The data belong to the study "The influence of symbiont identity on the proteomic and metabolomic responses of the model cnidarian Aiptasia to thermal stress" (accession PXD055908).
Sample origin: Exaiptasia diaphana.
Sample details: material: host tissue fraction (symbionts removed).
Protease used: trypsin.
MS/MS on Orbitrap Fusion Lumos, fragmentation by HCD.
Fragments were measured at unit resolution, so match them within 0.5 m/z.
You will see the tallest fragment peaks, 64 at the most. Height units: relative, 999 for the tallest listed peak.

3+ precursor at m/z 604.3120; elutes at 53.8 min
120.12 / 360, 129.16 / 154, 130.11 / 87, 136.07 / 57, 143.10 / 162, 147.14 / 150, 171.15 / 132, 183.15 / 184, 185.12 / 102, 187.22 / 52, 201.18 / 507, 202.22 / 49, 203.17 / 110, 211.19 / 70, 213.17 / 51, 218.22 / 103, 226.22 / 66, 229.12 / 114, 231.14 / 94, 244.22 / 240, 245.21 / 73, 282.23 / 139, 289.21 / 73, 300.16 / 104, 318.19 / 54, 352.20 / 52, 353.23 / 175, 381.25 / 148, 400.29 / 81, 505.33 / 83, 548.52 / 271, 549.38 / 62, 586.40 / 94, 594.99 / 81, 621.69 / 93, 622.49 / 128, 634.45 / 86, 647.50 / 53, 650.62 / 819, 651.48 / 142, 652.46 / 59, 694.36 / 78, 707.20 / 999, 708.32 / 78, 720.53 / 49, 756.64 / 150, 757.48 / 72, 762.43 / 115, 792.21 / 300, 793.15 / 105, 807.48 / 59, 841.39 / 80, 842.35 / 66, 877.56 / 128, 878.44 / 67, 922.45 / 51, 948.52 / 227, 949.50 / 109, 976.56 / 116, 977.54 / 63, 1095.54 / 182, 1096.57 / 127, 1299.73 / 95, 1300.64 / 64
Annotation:
  147.14 y1 +K
  218.22 y2 +A
  289.21 y3 +A
  505.33 y5 +SE
  634.45 y6 +E
  762.43 y7 +K
  877.56 y8 +D
  948.52 y9 +A
  1095.54 y10 +F
  548.52 y10^2
  621.69 y11^2 +F
  1299.73 y12 +G
  650.62 y12^2
  707.20 y13^2 +I
  756.64 y14^2 +V
  792.21 y15^2 +A
  841.39 y16^2 +V
  229.12 b2 +EV
  300.16 b3 +A
  129.16 y1-H2O
  400.29 y4-H2O
  211.19 b2-H2O
  282.23 b3-H2O
  381.25 b4-H2O
  201.18 a2
  120.12 F immonium
  878.44 y8 M+1
  949.50 y9 M+1
  1096.57 y10 M+1
  1300.64 y12 M+1
Proposed peptide: EVAVIGFFADKESEAAK
Probability: 99%
Chemical formula: C82H127N19O27
Calculated monoisotopic mass: 1809.9149 Da
Explained intensity: 66%
Backbone bonds with an ion: 15 of 16
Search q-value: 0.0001
From protein: Protein disulfide-isomerase (A0A913X8F3)
Organism: Exaiptasia diaphana
Observed mass: 1809.914 Da
Residues the ladder does not order: S13-E14